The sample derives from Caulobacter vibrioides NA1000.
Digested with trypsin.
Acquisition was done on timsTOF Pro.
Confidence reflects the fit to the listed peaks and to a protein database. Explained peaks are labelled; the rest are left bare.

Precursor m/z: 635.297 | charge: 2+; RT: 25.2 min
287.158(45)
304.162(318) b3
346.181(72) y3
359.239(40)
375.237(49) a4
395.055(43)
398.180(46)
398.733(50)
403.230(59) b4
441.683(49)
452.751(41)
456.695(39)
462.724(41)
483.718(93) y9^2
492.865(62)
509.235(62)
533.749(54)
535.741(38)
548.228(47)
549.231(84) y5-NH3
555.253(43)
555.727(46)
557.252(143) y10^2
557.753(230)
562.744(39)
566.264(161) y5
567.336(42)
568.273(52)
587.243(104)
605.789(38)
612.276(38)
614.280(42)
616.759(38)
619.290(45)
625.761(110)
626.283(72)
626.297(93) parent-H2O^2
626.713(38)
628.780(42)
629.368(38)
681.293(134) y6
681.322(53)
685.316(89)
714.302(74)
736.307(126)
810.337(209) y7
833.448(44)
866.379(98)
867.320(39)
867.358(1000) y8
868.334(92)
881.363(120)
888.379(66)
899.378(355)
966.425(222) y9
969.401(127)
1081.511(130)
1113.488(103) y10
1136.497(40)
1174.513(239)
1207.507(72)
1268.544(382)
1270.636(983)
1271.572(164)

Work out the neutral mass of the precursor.
Multiplying (m/z − 1.00728) by 2 gives a neutral mass of 1268.579 Da.

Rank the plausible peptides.
GVFVGQ[+0.9840]DGYGNR 0.99